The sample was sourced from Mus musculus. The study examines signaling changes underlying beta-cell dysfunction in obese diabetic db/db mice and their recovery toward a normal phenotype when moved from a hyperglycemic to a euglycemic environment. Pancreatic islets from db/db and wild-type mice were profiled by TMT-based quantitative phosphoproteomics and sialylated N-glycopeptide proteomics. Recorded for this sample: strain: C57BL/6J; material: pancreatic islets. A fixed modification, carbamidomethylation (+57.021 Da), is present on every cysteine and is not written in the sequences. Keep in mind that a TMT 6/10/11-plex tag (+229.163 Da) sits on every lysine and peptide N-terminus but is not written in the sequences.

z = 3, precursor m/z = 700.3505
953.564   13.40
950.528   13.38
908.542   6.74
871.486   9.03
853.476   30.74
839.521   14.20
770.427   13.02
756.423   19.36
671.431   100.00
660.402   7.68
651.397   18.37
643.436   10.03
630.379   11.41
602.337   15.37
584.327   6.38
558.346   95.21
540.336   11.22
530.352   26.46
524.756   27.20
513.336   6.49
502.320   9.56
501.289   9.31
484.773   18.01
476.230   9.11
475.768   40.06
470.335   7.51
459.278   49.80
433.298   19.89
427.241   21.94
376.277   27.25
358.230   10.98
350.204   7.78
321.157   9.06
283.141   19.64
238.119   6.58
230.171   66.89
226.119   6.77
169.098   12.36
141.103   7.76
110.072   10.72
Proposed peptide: GATVLPANPPGS[Phospho]AGS[Phospho]GK
Confidence: very strong
Close rivals: none
Formula: C79[13C]8H147N21[15N]2O32P2
Precursor mass error: +1.4 ppm
Fragment annotation: 671.43 -> b5, 558.35 -> b4, 230.17 -> intact tag, 459.28 -> b3, 376.28 -> y1, 524.76 -> y9-H3PO4^2, 530.35 -> a4, 433.30 -> y2, 283.14 -> internal PAN, 839.52 -> b7, 953.56 -> b8, 169.10 -> internal PA, 630.38 -> y5-H3PO4, 540.34 -> b4-H2O, 358.23 -> b2, 643.44 -> a5, 502.32 -> y3-H3PO4, 476.23 -> y8-H3PO4^2, 141.10 -> internal PA-CO